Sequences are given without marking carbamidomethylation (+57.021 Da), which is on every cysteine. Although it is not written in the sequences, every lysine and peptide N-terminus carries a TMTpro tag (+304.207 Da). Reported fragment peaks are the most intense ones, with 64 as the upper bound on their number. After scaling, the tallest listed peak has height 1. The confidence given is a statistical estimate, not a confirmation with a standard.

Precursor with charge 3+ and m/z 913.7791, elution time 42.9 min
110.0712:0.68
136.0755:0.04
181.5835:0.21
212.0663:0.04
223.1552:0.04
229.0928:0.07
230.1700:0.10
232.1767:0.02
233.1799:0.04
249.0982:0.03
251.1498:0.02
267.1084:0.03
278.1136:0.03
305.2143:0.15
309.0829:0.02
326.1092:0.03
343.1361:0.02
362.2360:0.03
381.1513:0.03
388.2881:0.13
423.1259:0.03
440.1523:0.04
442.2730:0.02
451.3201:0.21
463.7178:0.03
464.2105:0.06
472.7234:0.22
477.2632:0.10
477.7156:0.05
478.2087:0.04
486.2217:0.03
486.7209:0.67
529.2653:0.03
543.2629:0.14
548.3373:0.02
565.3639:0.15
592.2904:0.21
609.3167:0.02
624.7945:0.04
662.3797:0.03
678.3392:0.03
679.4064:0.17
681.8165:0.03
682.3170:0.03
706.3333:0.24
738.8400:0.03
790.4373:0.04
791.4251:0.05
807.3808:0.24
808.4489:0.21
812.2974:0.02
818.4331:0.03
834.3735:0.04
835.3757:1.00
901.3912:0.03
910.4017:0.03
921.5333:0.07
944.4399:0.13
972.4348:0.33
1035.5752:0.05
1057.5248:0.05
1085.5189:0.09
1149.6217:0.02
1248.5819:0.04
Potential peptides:
  GDDNEHIYNNNNNIENNK | 99%
PTMs: only the fixed ones | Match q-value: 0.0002 | Taxon: Plasmodium falciparum
Matched peaks: 451.3201 y1, 565.3639 y2, 679.4064 y3, 808.4489 y4, 921.5333 y5, 1035.5752 y6, 1149.6217 y7, 362.2360 b1, 477.2632 b2, 592.2904 b3, 706.3333 b4, 835.3757 b5, 972.4348 b6, 486.7209 b6(2+), 1085.5189 b7, 543.2629 b7(2+), 1248.5819 b8, 624.7945 b8(2+), 681.8165 b9(2+), 738.8400 b10(2+), 548.3373 y2-NH3, 662.3797 y3-NH3, 790.4373 y4-H2O, 791.4251 y4-NH3, 477.7156 b6-H2O(2+), 478.2087 b6-NH3(2+), 901.3912 b13-NH3(2+), 678.3392 a4, 807.3808 a5, 944.4399 a6, 1057.5248 a7, 223.1552 internal HI-CO, 229.0928 internal NN, 249.0982 internal EH-H2O, 251.1498 internal HI, 267.1084 internal EH, 278.1136 internal YN, 343.1361 internal NNN, 381.1513 internal NEH, 110.0712 Imm-H, 136.0755 Imm-Y, 305.2143 cleaved tag, 682.3170 b9(2+) 13C

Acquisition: organism=Plasmodium falciparum 3D7. Recorded for this sample: strain: 3D7; material: schizonts; treatment: compound 2 for 2 h then washout for 15 min; extract: phosphopeptides (SMOAC TiO2 and Fe-NTA), high pH reversed-phase fraction; tmt mix: PKG-GFP control, pkg T695A and pkg T695E lines (rapamycin treated), 3 biological x 2 technical replicates; fraction: 4. The protease here was trypsin. Tandem mass spectra were obtained on Orbitrap Eclipse by means of HCD fragmentation.